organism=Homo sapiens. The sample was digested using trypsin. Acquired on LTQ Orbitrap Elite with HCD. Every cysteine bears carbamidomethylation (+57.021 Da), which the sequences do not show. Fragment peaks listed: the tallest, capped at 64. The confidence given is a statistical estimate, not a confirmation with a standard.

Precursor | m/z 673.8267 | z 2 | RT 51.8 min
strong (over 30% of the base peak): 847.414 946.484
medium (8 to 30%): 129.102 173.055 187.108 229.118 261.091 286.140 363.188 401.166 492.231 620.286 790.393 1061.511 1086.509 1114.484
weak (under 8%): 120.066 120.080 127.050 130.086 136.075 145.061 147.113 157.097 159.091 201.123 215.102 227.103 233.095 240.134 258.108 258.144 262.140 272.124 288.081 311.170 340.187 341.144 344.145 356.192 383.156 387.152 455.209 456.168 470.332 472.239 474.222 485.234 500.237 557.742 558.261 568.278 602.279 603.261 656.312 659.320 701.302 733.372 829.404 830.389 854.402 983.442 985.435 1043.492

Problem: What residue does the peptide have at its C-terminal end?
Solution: The residue is lysine (K).

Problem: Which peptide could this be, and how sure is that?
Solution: GDLDVGGLQETDK
ID confidence: 99%
Also possible: -

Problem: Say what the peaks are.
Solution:
mz,ion
147.113,y1
262.140,y2
363.188,y3
492.231,y4
620.286,y5
733.372,y6
790.393,y7
847.414,y8
946.484,y9
1061.511,y10
173.055,b2
286.140,b3
401.166,b4
500.237,b5
129.102,y1-H2O
130.086,y1-NH3
474.222,y4-H2O
602.279,y5-H2O
603.261,y5-NH3
829.404,y8-H2O
830.389,y8-NH3
1043.492,y10-H2O
383.156,b4-H2O
145.061,a2
258.144,a3
472.239,a5
157.097,internal VG
187.108,internal DV-CO
201.123,internal DL-CO
215.102,internal DV
229.118,internal DL
258.108,internal QE
272.124,internal DVG
344.145,internal DLD
356.192,internal GGLQ